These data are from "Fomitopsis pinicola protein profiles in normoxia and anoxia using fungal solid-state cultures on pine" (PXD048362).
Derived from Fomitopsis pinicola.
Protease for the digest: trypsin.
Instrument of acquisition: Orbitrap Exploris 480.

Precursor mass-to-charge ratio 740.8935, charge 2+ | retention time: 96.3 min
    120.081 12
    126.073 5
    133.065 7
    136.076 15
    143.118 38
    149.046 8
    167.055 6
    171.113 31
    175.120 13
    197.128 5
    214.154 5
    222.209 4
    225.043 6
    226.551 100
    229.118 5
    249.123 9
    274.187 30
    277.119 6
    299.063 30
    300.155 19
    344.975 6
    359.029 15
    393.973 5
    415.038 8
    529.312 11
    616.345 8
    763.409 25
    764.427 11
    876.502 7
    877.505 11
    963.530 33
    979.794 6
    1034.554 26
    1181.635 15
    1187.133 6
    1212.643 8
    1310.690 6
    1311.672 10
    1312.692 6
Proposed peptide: AVEFASLFNLDVR
Probability correct: 0.99
Runners-up: nothing close
Modified residues: none; Calculated mass: 1479.7722 Da; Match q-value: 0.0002; Protein match: AP-1 complex subunit gamma (FOMPIDRAFT_1023632, S8E7K4); Protein positions: 566-578; Residues the ladder does not order: A1-V2, N9-D11
Marked peaks: 120.081: imm F, 143.118: a(2), 171.113: b(2), 175.120: y(1), 229.118: int VE, 249.123: int EF-CO, 274.187: y(2), 277.119: int EF, 300.155: b(3), 616.345: y(5), 763.409: y(6), 876.502: y(7), 963.530: y(8), 1034.554: y(9), 1181.635: y(10), 1310.690: y(11)